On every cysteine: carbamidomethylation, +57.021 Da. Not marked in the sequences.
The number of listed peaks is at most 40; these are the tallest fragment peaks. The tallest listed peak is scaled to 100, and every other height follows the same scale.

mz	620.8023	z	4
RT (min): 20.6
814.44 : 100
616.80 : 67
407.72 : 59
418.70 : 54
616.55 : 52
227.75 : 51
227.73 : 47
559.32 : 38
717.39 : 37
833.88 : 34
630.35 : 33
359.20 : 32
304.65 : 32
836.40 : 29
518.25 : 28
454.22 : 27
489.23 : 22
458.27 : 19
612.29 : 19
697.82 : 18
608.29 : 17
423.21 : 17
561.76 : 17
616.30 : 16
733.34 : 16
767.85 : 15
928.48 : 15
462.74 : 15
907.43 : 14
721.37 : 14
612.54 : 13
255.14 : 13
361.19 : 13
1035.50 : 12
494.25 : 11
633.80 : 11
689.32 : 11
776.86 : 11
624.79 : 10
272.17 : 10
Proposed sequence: REHANIDAQSGSQASNPSATVSPR
Confidence: 99%
Could also be: none
PTMs: none | Bonds covered: 19 of 23 | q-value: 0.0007 | Observed mass: 2479.180 Da
Fragment ions: y2-NH3 = 255.14, y2 = 272.17, b5^2 = 304.65, y3 = 359.20, b6^2 = 361.19, y8^2 = 407.72, b7^2 = 418.70, b3 = 423.21, b8^2 = 454.22, y4 = 458.27, b14^3 = 489.23, b4 = 494.25, b9^2 = 518.25, y5 = 559.32, b10^2 = 561.76, b5 = 608.29, precursor-H2O^4 = 616.30, precursor-NH3^4 = 616.55, precursor-NH3^4 isotope = 616.80, b12-H2O^2 = 624.79, y6 = 630.35, b12^2 = 633.80, b13^2 = 697.82, y7 = 717.39, b6 = 721.37, b14^2 = 733.34, b15-H2O^2 = 767.85, b15^2 = 776.86, y8 = 814.44, b16^2 = 833.88, b7 = 836.40, b8 = 907.43, y9 = 928.48, b9 = 1035.50

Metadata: The protease here was trypsin. Precursors were fragmented using HCD.